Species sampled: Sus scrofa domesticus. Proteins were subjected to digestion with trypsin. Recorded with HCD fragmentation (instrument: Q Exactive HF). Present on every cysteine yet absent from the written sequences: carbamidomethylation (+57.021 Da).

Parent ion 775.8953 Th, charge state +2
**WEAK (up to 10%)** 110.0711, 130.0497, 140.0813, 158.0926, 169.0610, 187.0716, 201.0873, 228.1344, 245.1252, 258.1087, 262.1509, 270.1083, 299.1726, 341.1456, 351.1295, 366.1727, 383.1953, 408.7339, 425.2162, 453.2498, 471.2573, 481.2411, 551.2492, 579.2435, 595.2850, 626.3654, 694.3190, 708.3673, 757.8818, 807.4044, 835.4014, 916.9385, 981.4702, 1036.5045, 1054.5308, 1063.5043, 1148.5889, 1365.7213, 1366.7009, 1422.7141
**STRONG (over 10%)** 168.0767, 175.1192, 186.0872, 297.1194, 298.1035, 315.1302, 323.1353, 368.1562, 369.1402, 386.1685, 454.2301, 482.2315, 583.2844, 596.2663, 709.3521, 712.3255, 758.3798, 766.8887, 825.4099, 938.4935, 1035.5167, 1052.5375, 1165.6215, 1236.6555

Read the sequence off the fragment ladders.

The 2+ precursor ion, m/z 775.8953, has neutral mass 1549.776 Da.

We read the y series from the C-terminus, starting from water plus a proton (19.018):
y1 175.1192: +156.1014 = R
y2 262.1509: +87.0317 = S
y3 425.2162: +163.0653 = Y
y4 482.2315: +57.0153 = G
y5 583.2844: +101.0529 = T
y6 712.3255: +129.0411 = E
y7 825.4099: +113.0844 = L/I
y8 938.4935: +113.0836 = L/I
y9 1052.5375: +114.0440 = N
y10 1165.6215: +113.0840 = L/I
y11 1236.6555: +71.0340 = A
y13 1422.7141: +186.0586 = a gap that fits A + D, or E + G (order open)
Final y -> MH+: 128.07 = Q

From a start of one proton (1.007), the b ions read from the N-terminal end:
b2 186.0872: +185.0799 = a gap that fits A + N, or G + Q (order open)
b3 315.1302: +129.0430 = E
b4 386.1685: +71.0383 = A

From b 186.0872, y 1422.7141 and the neutral mass: 57.01 = G

Result: QGEALNLLETGYSR, 1549.774 Da (calculated). Telling L from I takes more than these masses.

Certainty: 99%
Marked peaks: a2 at 158.0926, b2-H2O at 168.0767, b2-NH3 at 169.0610, y1 at 175.1192, b2 at 186.0872, internal-GE at 187.0716, internal-EA at 201.0873, internal-LN at 228.1344, y2-NH3 at 245.1252, internal-GEA at 258.1087, y2 at 262.1509, b3-H2O at 297.1194, b3-NH3 at 298.1035, internal-ALN at 299.1726, b3 at 315.1302, b4-H2O at 368.1562, b4-NH3 at 369.1402, b4 at 386.1685, y3 at 425.2162, b5-H2O at 481.2411, y4 at 482.2315, y5 at 583.2844, b6-H2O at 595.2850, b6-NH3 at 596.2663, y6-H2O at 694.3190, b7-H2O at 708.3673, b7-NH3 at 709.3521, y6 at 712.3255, prec-H2O 2+ at 766.8887, y7-H2O at 807.4044, y7 at 825.4099, y8 at 938.4935, y9-NH3 at 1035.5167, y9 at 1052.5375, y10-NH3 at 1148.5889, y10 at 1165.6215, y11 at 1236.6555, y13 at 1422.7141